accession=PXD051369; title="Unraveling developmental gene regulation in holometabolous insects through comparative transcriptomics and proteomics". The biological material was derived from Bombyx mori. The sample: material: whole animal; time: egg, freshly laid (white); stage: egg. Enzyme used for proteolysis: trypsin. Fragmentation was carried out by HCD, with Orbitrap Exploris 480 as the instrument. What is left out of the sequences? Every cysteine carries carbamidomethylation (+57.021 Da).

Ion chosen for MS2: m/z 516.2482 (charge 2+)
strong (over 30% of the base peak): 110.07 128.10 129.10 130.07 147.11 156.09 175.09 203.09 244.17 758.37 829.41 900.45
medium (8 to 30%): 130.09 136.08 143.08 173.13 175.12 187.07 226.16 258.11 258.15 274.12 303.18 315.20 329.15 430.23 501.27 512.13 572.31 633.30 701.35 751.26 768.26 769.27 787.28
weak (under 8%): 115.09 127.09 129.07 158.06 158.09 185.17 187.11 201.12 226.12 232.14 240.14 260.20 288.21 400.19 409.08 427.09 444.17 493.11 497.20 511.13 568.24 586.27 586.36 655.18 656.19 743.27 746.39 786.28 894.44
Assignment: MAAGEAADAPK
Confidence in the match: firm, 99%
Calculated monoisotopic mass: 1030.4753 Da | Explained intensity: 54% | From protein: Histone H1 (692942, Q2F5R0) | Position in protein: 189-199 | Taxon: Bombyx mori | Neutral mass: 1030.482 Da | Stretches of unproven order: none
Peak identities:
y1 147.11
y2 244.17
y3 315.20
y4 430.23
y5 501.27
y6 572.31
y7 701.35
y8 758.37
y9 829.41
y10 900.45
b2 203.09
b3 274.12
y1-H2O 129.10
y1-NH3 130.09
y2-H2O 226.16
a2 175.09
int(AA-CO) 115.09
int(AG) 129.07
int(AA) 143.08
int(GE) 187.07
int(AGE) 258.11
int(AAGE) 329.15